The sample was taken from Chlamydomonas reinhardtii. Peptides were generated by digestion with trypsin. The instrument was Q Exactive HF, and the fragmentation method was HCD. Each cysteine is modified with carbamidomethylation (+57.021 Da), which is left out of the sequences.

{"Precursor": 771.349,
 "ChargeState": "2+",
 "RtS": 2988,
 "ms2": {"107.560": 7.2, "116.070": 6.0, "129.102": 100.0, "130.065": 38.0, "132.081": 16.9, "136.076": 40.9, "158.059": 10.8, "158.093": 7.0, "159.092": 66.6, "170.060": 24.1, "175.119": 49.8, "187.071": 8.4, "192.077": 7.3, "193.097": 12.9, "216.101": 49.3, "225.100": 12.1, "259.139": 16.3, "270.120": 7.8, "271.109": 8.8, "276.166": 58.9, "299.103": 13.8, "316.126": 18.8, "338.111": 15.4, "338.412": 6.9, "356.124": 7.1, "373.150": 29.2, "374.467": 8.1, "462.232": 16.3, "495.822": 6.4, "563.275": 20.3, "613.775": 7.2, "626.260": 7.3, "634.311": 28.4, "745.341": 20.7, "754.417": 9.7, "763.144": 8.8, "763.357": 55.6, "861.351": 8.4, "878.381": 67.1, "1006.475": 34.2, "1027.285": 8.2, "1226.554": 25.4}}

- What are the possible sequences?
  #1 WEGYKDEATGETR, probability 0.99

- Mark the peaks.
  175.119,y1
276.166,y2
462.232,y4
563.275,y5
634.311,y6
763.357,y7
878.381,y8
1006.475,y9
1226.554,y11
613.775,y11^2
316.126,b2
373.150,b3
158.093,y1-NH3
259.139,y2-NH3
745.341,y7-H2O
861.351,y8-NH3
187.071,internal EG
136.076,Imm-Y
159.092,Imm-W

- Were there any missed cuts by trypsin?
  Number missed: 1, directly after K5.

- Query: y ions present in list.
  y1, y2, y4, y5, y6, y7, y8, y9 and y11.

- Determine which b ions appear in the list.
  b2 and b3.

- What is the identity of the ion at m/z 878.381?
  m/z 878.381 is identified as y8, representing the last 8 residues (DEATGETR), charge 1+.